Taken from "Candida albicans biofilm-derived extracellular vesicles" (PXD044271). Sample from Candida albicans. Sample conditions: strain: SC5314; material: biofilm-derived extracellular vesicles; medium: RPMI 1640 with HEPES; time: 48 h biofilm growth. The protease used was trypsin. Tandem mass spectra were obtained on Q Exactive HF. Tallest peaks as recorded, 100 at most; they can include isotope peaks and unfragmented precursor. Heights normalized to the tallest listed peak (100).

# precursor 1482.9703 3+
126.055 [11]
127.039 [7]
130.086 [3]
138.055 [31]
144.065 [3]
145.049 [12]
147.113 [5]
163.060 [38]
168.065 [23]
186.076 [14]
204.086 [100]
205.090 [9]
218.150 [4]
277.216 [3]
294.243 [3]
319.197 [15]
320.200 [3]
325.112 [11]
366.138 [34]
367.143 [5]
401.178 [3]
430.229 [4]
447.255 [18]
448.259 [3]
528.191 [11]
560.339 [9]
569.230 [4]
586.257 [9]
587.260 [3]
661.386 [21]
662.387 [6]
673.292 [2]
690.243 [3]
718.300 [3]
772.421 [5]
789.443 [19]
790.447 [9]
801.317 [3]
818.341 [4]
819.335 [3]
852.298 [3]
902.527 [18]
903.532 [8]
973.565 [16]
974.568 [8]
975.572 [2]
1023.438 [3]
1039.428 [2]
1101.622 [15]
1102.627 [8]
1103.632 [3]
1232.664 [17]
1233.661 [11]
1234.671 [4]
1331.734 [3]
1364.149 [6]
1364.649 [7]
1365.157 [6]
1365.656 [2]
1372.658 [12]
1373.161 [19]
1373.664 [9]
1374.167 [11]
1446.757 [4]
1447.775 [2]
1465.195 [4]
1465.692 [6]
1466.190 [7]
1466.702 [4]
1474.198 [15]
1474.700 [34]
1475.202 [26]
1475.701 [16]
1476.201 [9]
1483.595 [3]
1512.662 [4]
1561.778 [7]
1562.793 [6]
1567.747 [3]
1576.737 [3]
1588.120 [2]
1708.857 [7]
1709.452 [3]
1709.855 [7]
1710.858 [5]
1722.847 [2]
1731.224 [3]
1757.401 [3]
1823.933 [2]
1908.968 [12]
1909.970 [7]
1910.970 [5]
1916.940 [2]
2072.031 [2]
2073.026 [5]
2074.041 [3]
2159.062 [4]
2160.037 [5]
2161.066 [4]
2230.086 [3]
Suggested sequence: NSQAN[+1702.5813]ASYSLFDDVMQALQTLQTAK 0.90
PTMs: an N-glycan of composition HexNAc2Hex8 on N5 | Share of listed intensity explained: 79% | Backbone bonds with an ion: 20 of 24 | From protein: Glucan 1,3-beta-glucosidase BGL2 (BGL2, Q5AMT2) | Protein positions: 193-217 | Species: Candida albicans | Neutral mass: 4445.889 Da | Stretches of unproven order: N1-A4, S9-L10
Fragment annotation:
ion	m/z
ox HexNAc	204.09
ox HexHexNAc	366.14
Y1++ isotope	1474.70
ox HexNAc fragment	138.06
Y1++ 2nd isotope	1475.20
ox HexNAc-2H2O	168.07
y6	661.39
Y0++ isotope	1373.16
y7	789.44
y8	902.53
y4	447.26
y11	1232.66
Y1++ 3rd isotope	1475.70
y9	973.57
y3	319.20
y10	1101.62
Y1++	1474.20
ox HexNAc-H2O	186.08
Y0++	1372.66
y17	1908.97
Y0++ 3rd isotope	1374.17
y11 isotope	1233.66
ox Hex2HexNAc	528.19
ox HexNAc isotope	205.09
y7 isotope	790.45
Y0++ 2nd isotope	1373.66
y5	560.34
b6	586.26
y10 isotope	1102.63
y9 isotope	974.57
y8 isotope	903.53
y14	1561.78
y17 isotope	1909.97
y15	1708.86
y15 isotope	1709.86
y6 isotope	662.39
y14 isotope	1562.79
y18 isotope	2073.03
y15 2nd isotope	1710.86
y17 2nd isotope	1910.97
y1	147.11
y7-NH3	772.42
ox HexHexNAc isotope	367.14
y19	2159.06
y2	218.15
y13	1446.76
b6-NH3	569.23
y4-NH3	430.23
b14	1512.66
b8-H2O	818.34
y11 2nd isotope	1234.67
y4 isotope	448.26
b4	401.18
y10 2nd isotope	1103.63
ox HexNAc fragment	144.07
y12	1331.73
y1-NH3	130.09
y18 2nd isotope	2074.04
y20	2230.09
y3 isotope	320.20
b6 isotope	587.26
b7	673.29
y18	2072.03
y9 2nd isotope	975.57